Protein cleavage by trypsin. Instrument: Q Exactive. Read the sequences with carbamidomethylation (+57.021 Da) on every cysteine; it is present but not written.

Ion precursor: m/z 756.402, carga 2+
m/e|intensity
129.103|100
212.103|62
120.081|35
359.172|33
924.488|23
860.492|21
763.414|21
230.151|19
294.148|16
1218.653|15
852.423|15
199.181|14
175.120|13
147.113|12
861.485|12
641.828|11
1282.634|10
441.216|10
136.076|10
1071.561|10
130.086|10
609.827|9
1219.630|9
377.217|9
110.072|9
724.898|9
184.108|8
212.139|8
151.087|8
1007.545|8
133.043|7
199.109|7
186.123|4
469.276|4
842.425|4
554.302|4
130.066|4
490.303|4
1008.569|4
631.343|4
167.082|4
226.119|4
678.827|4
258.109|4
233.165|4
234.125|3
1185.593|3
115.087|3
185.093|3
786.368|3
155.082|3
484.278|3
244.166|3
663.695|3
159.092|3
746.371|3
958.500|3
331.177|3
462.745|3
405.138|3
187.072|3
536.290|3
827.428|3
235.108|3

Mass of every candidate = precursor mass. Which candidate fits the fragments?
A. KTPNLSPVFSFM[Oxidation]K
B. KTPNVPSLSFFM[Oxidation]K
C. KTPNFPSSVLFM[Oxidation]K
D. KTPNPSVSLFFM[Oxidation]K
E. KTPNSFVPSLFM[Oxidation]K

C fits best. A count of matched b and y ions gives 11 for A, 11 for B, 16 for C, 11 for D and 13 for E.

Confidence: 0.99
Peak labels: 120.081 -> Imm-F | 129.103 -> y1-H2O | 130.086 -> y1-NH3 | 147.113 -> y1 | 212.139 -> b2-H2O | 230.151 -> b2 | 294.148 -> y2 | 359.172 -> internal-PNF | 377.217 -> y3-CH4SO | 441.216 -> y3 | 462.745 -> y8 2+ | 484.278 -> internal-PSSVL | 490.303 -> y4-CH4SO | 536.290 -> b10 2+ | 554.302 -> y4 | 609.827 -> b11 2+ | 631.343 -> internal-PSSVLF | 641.828 -> y11 2+ | 827.428 -> y7 | 860.492 -> y8-CH4SO | 924.488 -> y8 | 958.500 -> b9 | 1071.561 -> y9 | 1185.593 -> y10 | 1218.653 -> b11 | 1282.634 -> y11